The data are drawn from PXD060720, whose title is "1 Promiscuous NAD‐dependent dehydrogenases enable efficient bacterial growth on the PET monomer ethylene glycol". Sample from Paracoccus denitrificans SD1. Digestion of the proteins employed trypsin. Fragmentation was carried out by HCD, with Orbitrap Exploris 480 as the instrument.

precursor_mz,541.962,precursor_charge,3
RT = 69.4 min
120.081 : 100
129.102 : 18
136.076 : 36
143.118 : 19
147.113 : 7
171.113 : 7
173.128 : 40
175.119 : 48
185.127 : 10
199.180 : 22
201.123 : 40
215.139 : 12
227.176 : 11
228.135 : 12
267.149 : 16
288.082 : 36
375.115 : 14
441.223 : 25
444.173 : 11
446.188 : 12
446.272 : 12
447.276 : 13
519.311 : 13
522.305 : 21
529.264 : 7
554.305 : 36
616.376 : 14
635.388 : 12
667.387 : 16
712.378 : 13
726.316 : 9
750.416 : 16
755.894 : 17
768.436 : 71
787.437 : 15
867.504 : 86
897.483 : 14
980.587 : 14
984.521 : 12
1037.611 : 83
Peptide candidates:
#1 LSN[+0.9840]GDVGIVTILHER [good]
PTMs: deamidation on N3
Theoretical neutral mass: 1622.8628 Da
Intensity explained: 63%
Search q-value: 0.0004
From protein: Plasmid stabilization system (Pden_3065, A1B6K2)
Species: Paracoccus denitrificans
Neutral mass: 1622.864 Da
Ions assigned:
143.118  internal GI-CO
171.113  internal GI
173.128  a2
175.119  y1
199.180  internal IL-CO
201.123  b2
215.139  internal TI
227.176  internal IL
288.082  internal N[+0.9840]GD
375.115  internal SN[+0.9840]GD
441.223  y3
519.311  y9^2
554.305  y4
667.387  y5
712.378  y13^2
755.894  y14^2
768.436  y6
867.504  y7
980.587  y8
1037.611  y9